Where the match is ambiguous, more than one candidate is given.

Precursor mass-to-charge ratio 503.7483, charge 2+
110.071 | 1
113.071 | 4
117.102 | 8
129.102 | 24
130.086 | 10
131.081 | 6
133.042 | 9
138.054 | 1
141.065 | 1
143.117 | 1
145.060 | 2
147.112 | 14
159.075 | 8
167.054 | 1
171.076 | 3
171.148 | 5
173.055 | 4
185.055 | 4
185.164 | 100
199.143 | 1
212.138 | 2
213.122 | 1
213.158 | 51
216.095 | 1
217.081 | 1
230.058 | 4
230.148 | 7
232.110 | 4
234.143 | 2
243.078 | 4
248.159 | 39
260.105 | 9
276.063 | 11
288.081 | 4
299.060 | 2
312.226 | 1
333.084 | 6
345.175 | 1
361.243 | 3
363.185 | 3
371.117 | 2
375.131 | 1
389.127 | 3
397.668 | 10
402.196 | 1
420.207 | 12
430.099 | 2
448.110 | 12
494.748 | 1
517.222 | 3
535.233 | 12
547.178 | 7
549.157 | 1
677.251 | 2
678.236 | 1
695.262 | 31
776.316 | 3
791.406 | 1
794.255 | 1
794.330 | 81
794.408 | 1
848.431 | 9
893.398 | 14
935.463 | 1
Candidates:
* IVVC(cam)DGDTK	very strong, 99%
Modifications: carbamidomethylation on C4 | Formula: C41H71N11O16S | Calculated monoisotopic mass: 1005.4801 Da | Intensity explained: 85% | Taxon: Brugia malayi | Stretches of unproven order: none
Peaks accounted for:
129.102,y1-H2O
130.086,y1-NH3
133.042,immonium C(cam)
145.060,int(DG-CO)
147.112,y1
171.148,int(VV-CO)
173.055,int(DG)
185.164,a2
199.143,int(VV)
213.158,b2
217.081,int(DT)
230.148,y2-H2O
232.110,int(VC(cam)-CO)
248.159,y2
260.105,int(VC(cam))
276.063,int(C(cam)D)
288.081,int(DGD)
312.226,b3
333.084,int(C(cam)DG)
345.175,y3-H2O
363.185,y3
375.131,int(VC(cam)D)
389.127,int(DGDT)
397.668,y7++
402.196,y4-H2O
420.207,y4
448.110,int(C(cam)DGD)
517.222,y5-H2O
535.233,y5
677.251,y6-H2O
678.236,y6-NH3
695.262,y6
776.316,y7-H2O
794.330,y7
893.398,y8

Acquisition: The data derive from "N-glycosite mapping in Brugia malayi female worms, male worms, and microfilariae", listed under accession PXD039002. Organism: Brugia malayi. Sample details: material: whole worms; time: adult female; treatment: PNGase F deglycosylation in 18O water; extract: total tryptic peptides (no enrichment). Proteins were proteolysed with trypsin. Fragment spectra were generated by HCD and measured on Q Exactive.